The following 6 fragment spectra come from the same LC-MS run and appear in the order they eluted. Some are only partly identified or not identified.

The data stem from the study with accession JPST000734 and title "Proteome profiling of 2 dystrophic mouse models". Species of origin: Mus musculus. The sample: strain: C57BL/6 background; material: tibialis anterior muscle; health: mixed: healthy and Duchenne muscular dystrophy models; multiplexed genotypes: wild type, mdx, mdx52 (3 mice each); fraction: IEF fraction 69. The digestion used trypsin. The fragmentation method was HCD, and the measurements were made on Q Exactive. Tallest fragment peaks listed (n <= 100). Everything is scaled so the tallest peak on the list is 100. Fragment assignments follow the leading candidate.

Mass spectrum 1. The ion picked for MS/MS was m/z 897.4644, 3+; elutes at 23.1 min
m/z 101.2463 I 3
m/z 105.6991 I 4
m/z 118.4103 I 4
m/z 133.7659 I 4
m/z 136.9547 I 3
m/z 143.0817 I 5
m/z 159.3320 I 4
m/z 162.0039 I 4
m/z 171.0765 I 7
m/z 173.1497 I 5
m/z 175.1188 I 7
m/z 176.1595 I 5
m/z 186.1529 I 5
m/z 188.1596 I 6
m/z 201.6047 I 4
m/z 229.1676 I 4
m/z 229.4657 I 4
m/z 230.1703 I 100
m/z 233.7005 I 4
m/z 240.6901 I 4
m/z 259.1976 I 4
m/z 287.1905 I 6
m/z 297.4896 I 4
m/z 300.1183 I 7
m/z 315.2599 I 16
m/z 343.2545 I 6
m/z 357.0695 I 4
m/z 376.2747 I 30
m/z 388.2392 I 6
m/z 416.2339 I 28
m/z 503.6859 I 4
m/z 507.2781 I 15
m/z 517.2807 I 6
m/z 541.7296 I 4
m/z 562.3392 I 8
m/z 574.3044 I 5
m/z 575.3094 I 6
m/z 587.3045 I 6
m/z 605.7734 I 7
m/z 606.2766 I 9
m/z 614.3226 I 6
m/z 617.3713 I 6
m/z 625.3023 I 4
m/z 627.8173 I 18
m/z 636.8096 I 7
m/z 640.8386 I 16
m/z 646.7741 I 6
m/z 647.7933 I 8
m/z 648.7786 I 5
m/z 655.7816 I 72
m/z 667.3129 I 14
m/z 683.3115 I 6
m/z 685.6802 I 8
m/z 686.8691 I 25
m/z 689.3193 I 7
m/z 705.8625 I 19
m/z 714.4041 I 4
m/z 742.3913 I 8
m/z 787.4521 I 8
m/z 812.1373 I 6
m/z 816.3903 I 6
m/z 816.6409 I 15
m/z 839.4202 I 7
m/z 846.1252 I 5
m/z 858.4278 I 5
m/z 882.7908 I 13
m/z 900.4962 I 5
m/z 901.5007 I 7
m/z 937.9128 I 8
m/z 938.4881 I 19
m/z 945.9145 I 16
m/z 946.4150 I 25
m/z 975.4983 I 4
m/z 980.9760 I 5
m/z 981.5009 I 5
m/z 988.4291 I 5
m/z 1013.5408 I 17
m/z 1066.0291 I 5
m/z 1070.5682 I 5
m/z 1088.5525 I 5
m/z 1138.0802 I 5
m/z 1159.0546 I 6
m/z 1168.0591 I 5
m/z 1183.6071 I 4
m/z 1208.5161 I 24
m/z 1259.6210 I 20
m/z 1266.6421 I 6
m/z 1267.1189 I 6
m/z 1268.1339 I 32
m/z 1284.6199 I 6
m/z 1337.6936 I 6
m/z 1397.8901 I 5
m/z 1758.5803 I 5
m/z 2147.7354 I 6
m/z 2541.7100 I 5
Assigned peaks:
| m/z | ion |
|---|---|
| 230.17 | cleaved tag |
| 259.20 | a1 |
| 287.19 | b1 |
| 300.12 | internal-P[Oxidation]GE |
| 376.27 | y1 |
| 388.24 | a2 |
| 416.23 | b2 |
| 507.28 | y8 2+ |
| 517.28 | b3 |
| 562.34 | y3 |
| 574.30 | b4 |
| 627.82 | b11 2+ |
| 640.84 | y11 2+ |
| 705.86 | b13 2+ |
| 742.39 | b6 |
| 787.45 | y6 |
| 839.42 | b16 2+ |
| 900.50 | y7 |
| 938.49 | b8-NH3 |
| 980.98 | b19 2+ |
| 1013.54 | y8 |
| 1070.57 | y9 |
| 1138.08 | y22 2+ |
| 1183.61 | y10 |
| 1337.69 | y12 |
Possible sequences: {"[TMT6plex]-GETGPAGRP[Oxidation]GEVGPP[Oxidation]GP[Oxidation]P[Oxidation]GPAGEK[TMT6plex]": "likely, 75%", "anything else": "long shot, 25%"}

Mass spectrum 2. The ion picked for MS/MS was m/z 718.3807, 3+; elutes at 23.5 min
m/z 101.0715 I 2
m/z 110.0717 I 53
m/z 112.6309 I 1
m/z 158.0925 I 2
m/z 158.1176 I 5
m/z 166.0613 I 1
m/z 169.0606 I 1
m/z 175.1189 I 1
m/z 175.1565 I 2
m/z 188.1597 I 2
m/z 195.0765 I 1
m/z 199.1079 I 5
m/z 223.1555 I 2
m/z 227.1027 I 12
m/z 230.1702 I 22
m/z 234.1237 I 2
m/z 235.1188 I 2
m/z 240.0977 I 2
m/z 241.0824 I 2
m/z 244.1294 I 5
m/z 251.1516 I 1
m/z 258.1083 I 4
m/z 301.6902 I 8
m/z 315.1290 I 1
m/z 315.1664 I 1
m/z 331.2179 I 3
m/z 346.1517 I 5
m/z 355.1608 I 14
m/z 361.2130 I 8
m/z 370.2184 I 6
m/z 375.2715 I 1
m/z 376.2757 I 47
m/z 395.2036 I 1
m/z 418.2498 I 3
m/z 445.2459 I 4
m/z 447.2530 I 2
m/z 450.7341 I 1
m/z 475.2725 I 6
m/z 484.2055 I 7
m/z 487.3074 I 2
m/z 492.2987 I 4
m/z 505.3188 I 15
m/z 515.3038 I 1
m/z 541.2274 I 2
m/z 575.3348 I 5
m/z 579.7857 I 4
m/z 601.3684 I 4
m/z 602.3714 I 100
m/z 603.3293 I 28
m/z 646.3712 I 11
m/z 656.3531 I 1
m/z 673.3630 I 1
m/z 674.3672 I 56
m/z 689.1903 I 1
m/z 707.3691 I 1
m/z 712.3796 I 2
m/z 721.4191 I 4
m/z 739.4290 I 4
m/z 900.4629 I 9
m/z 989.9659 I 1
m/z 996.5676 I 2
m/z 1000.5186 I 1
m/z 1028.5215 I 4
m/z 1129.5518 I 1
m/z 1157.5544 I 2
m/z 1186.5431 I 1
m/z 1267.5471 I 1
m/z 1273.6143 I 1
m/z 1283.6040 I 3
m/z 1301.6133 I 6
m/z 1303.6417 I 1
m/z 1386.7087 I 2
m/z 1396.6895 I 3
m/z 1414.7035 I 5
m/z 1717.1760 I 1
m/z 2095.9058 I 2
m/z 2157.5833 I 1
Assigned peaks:
| m/z | ion |
|---|---|
| 101.07 | immonium Q |
| 110.07 | immonium H |
| 199.11 | internal-PE-CO |
| 223.16 | internal-LH-CO |
| 227.10 | internal-PE |
| 230.17 | cleaved tag |
| 235.12 | internal-HP |
| 240.10 | internal-EQ-H2O |
| 251.15 | internal-LH |
| 258.11 | internal-EQ |
| 301.69 | y3 2+ |
| 315.13 | internal-QEG |
| 331.22 | b1 |
| 355.16 | internal-PEQ |
| 361.21 | y4-H2O 2+ |
| 370.22 | y4 2+ |
| 376.28 | y1 |
| 395.20 | internal-GSLH |
| 418.25 | b2 |
| 475.27 | b3 |
| 484.21 | internal-PEQE |
| 487.31 | y2-H2O |
| 505.32 | y2 |
| 541.23 | internal-PEQEG |
| 575.33 | a4 |
| 602.37 | y3 |
| 603.33 | b4 |
| 646.37 | a5 |
| 656.35 | b5-H2O |
| 674.37 | b5 |
| 712.38 | precursor-H2O 3+ |
| 721.42 | y4-H2O |
| 739.43 | y4 |
| 900.46 | b7 |
| 996.57 | y7 |
| 1028.52 | b8 |
| 1157.55 | b9 |
| 1273.61 | a11 |
| 1283.60 | b11-H2O |
| 1301.61 | b11 |
| 1386.71 | a12 |
| 1396.69 | b12-H2O |
| 1414.70 | b12 |
Possible sequences: {"[TMT6plex]-TSGQAPEQEGSLHPEK[TMT6plex]": "near certain, 99%"}
Bonds covered: 13 of 15

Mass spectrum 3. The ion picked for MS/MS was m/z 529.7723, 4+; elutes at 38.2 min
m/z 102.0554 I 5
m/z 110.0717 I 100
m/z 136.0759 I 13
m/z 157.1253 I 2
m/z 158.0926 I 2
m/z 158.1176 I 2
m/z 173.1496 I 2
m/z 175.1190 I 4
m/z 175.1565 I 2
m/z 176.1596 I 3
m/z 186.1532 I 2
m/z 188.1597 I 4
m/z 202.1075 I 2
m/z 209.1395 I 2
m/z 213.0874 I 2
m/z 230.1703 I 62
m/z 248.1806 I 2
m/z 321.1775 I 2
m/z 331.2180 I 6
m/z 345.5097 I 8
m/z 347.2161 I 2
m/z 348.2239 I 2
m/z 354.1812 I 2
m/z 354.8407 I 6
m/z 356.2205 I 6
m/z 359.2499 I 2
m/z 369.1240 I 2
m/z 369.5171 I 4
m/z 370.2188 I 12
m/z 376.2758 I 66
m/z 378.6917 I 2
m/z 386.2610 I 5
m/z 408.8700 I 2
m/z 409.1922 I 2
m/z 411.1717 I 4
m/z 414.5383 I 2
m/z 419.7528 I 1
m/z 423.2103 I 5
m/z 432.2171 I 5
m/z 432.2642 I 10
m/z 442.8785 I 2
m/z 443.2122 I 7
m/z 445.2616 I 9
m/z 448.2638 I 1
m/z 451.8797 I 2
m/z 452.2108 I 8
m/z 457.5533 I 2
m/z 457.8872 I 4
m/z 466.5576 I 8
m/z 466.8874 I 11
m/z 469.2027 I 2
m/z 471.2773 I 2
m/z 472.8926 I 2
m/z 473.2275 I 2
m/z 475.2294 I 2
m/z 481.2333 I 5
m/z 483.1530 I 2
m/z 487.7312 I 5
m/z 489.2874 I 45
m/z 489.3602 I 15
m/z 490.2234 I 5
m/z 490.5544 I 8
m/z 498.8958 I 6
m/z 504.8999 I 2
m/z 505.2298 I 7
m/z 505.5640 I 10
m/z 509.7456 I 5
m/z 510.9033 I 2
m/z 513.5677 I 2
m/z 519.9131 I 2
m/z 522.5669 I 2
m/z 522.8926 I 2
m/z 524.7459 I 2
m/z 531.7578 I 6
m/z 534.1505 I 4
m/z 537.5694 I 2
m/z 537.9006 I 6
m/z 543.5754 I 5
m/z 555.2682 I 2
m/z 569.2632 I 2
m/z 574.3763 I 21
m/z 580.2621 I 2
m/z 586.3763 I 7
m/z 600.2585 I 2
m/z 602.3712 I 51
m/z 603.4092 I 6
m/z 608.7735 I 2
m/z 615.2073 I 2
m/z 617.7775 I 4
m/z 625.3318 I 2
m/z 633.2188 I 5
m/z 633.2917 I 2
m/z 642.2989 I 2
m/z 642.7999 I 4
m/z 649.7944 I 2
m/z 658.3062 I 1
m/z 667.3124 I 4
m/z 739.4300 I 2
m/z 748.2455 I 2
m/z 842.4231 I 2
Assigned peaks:
| m/z | ion |
|---|---|
| 102.06 | immonium E |
| 110.07 | immonium H |
| 136.08 | immonium Y |
| 230.17 | cleaved tag |
| 331.22 | b1 |
| 359.25 | y1-NH3 |
| 370.22 | b5 2+ |
| 376.28 | y1 |
| 378.69 | y4 2+ |
| 419.75 | b6 2+ |
| 432.26 | b2 |
| 443.21 | y5 2+ |
| 471.28 | b3-H2O |
| 489.29 | b3 |
| 489.36 | y2 |
| 524.75 | y6 2+ |
| 574.38 | a4 |
| 580.26 | y7-H2O 2+ |
| 586.38 | y3-NH3 |
| 602.37 | b4 |
| 739.43 | b5 |
Possible sequences: {"[TMT6plex]-TTGLHVTEYEDNLK[TMT6plex] plus a calcium ion in place of two protons (+37.947 Da), site not determined": "very likely, 90%"}
Species: Mus musculus

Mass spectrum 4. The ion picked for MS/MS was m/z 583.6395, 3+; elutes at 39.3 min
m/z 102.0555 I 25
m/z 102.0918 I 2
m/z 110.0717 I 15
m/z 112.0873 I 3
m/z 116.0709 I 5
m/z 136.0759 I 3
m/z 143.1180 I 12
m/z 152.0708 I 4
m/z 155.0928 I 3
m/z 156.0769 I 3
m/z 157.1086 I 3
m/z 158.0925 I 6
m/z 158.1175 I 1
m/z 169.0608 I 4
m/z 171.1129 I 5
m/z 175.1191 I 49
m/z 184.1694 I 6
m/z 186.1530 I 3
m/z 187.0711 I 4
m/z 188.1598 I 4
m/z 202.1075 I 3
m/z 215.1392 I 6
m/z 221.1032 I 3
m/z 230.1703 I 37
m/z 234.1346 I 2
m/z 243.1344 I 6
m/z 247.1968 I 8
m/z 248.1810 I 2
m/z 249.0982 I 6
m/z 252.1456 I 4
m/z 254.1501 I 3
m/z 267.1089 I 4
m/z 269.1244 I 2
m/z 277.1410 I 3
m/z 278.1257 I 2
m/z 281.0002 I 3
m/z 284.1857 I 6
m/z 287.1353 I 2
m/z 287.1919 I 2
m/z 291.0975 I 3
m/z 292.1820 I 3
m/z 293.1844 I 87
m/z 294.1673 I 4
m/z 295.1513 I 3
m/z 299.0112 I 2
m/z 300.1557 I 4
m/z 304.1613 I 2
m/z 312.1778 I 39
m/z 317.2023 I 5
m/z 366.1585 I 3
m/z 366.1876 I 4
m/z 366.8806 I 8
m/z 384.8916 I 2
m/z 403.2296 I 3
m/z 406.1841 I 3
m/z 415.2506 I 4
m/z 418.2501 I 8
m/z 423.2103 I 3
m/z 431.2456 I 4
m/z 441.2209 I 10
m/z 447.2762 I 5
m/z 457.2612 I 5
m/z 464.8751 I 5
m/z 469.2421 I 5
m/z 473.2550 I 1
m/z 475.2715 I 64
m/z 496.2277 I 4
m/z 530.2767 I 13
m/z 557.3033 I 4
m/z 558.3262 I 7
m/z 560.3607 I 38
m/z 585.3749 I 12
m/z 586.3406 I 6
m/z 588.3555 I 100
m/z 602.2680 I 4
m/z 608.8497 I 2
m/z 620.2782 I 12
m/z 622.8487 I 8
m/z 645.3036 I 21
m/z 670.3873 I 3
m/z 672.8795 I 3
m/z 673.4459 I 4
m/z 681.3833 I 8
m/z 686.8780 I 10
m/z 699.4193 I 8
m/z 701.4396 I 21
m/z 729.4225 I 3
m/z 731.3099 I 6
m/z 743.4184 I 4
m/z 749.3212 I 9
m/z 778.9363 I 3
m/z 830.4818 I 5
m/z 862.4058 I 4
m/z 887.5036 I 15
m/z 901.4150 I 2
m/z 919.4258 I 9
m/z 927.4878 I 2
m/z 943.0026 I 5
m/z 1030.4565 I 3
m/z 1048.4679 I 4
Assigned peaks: none made
Possible sequences: no confident match

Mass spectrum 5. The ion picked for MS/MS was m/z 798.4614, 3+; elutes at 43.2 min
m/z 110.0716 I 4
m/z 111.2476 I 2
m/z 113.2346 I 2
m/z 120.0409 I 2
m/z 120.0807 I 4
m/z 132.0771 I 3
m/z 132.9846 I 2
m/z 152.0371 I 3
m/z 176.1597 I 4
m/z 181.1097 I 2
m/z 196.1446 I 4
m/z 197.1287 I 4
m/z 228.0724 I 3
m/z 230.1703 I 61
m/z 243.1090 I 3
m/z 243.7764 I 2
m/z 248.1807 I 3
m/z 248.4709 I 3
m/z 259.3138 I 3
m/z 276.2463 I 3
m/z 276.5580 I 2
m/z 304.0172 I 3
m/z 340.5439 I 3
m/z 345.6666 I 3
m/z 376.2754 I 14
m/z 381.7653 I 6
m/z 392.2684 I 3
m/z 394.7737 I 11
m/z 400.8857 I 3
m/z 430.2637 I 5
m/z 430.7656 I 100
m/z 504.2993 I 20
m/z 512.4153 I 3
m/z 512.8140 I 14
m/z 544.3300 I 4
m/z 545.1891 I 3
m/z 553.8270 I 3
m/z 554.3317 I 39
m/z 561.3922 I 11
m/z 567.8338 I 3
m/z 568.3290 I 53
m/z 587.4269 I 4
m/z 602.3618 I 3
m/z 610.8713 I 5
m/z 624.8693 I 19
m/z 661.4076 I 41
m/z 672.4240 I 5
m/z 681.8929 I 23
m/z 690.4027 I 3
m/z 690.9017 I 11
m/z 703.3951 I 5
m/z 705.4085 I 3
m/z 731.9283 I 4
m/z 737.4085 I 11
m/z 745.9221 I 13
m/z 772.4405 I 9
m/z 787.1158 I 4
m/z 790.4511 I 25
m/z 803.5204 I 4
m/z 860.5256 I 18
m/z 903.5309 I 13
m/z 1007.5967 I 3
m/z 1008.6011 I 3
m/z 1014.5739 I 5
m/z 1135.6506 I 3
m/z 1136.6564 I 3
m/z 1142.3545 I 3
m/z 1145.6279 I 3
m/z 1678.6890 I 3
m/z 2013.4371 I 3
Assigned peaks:
| m/z | ion |
|---|---|
| 120.08 | immonium F |
| 230.17 | cleaved tag |
| 243.11 | internal-NQ |
| 376.28 | y1 |
| 430.77 | b4 2+ |
| 504.30 | b5 2+ |
| 568.33 | b6 2+ |
| 587.43 | b1 |
| 624.87 | b7 2+ |
| 661.41 | y3 |
| 681.89 | b8 2+ |
| 737.41 | b9-NH3 2+ |
| 745.92 | b9 2+ |
| 772.44 | y4-H2O |
| 790.45 | y4 |
| 860.53 | b4 |
| 903.53 | y5 |
| 1007.60 | b5 |
| 1008.60 | b5 isotope |
| 1014.57 | y6-NH3 |
| 1135.65 | b6 |
| 1136.66 | b6 isotope |
| 1145.63 | y7 |
Possible sequences: {"[TMT6plex]-K[TMT6plex]GTDFQLNQLEGK[Succinyl]K[TMT6plex]": "very likely, 90%"}
Bonds covered: 10 of 13

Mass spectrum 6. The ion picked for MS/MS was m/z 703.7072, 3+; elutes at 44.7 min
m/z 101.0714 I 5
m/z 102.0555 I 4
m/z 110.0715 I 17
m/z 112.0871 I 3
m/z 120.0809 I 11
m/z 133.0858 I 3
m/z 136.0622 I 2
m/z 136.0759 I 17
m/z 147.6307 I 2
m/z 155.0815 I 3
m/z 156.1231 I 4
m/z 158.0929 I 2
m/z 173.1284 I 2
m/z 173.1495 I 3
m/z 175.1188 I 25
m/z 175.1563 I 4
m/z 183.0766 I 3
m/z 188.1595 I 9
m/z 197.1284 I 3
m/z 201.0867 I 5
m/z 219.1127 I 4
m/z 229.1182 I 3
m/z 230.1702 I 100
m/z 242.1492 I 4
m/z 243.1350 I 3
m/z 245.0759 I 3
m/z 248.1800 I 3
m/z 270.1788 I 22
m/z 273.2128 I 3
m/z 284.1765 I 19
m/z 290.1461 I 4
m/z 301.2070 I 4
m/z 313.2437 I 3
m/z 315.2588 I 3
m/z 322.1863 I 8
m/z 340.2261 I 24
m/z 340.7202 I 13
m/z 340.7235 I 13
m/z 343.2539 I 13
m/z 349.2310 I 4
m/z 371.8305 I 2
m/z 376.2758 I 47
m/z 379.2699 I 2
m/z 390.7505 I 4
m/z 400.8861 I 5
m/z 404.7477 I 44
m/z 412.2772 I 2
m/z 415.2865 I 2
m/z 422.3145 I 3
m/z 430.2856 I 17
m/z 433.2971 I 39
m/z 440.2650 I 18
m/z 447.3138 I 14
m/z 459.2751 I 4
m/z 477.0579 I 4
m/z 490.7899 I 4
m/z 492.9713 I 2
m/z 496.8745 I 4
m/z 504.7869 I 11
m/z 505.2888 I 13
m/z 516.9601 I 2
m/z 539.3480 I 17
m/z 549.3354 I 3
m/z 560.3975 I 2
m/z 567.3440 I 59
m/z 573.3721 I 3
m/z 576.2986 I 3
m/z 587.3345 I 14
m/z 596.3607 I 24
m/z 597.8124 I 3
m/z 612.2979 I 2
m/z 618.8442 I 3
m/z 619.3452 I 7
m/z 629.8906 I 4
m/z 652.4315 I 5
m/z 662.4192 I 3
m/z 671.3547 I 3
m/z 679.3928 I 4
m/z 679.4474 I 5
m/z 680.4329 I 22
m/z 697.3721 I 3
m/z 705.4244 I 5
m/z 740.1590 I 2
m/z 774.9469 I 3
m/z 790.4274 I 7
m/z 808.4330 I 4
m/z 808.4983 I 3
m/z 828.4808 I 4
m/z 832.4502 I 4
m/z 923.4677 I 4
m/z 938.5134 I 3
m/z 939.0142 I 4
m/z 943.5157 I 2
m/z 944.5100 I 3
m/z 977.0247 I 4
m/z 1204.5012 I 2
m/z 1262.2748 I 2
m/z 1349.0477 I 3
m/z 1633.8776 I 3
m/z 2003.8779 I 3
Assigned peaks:
| m/z | ion |
|---|---|
| 101.07 | immonium Q |
| 102.06 | immonium E |
| 110.07 | immonium H |
| 136.08 | immonium Y |
| 183.08 | internal-AE-H2O |
| 201.09 | internal-AE |
| 229.12 | internal-LD |
| 230.17 | cleaved tag |
| 242.15 | internal-LQ |
| 243.14 | internal-EL |
| 245.08 | internal-DE |
| 284.18 | b3 2+ |
| 315.26 | a1 |
| 340.72 | b4 2+ |
| 343.25 | b1 |
| 376.28 | y1 |
| 404.75 | b5 2+ |
| 412.28 | b2-H2O |
| 415.29 | y2-H2O |
| 430.29 | b2 |
| 433.30 | y2 |
| 440.27 | b6 2+ |
| 504.79 | b7 2+ |
| 505.29 | b7 2+ isotope |
| 539.35 | a3 |
| 549.34 | b3-H2O |
| 567.34 | b3 |
| 596.36 | y3 |
| 618.84 | b9 2+ |
| 619.35 | b9 2+ isotope |
| 652.43 | a4 |
| 662.42 | b4-H2O |
| 679.39 | y4-CH4SO |
| 680.43 | b4 |
| 697.37 | precursor-H2O 3+ |
| 923.47 | y6-CH4SO |
Possible sequences: {"[TMT6plex]-LSHLQAELDEM[Oxidation]YGK[TMT6plex] isolated at M+1": "near certain, 99%"}
Bonds covered: 11 of 13 | Species: Mus musculus